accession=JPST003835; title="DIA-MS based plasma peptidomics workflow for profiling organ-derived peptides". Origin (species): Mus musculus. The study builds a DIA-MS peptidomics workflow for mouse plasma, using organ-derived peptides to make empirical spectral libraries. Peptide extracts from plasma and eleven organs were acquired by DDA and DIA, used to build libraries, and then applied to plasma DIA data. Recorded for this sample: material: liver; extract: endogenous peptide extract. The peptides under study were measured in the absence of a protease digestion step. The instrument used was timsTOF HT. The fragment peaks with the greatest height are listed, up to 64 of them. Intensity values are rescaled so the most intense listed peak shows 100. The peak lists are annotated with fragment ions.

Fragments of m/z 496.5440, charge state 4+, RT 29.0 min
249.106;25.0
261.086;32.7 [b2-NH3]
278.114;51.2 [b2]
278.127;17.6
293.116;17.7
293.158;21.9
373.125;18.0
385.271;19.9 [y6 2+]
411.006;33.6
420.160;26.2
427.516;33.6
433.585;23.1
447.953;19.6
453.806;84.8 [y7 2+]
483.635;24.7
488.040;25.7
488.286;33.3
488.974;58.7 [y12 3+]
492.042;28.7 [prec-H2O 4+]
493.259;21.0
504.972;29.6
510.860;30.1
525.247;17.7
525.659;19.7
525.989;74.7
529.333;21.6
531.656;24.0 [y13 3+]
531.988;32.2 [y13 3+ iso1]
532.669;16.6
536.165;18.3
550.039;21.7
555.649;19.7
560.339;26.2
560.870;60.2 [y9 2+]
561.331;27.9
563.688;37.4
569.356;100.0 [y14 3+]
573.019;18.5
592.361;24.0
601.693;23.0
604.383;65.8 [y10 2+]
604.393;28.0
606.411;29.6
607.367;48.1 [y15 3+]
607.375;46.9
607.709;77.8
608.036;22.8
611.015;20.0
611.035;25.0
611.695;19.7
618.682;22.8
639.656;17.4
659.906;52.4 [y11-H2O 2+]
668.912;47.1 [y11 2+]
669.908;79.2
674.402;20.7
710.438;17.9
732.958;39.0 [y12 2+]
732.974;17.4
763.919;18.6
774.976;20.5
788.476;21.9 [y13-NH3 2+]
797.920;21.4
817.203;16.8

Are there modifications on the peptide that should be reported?
The answer is no.

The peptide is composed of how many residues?
16 residues long.

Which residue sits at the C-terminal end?
Arginine, R.

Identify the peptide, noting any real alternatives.
YNIQKESTLHLVLRLR
Match probability: 0.99

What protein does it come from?
Ubiquitin-ribosomal protein eS31 fusion protein (Rps27a, P62983), residues 59 to 74 (shared; other genes: 4).

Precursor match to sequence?
By calculation the m/z is 496.5429, which means an error of +2.2 ppm.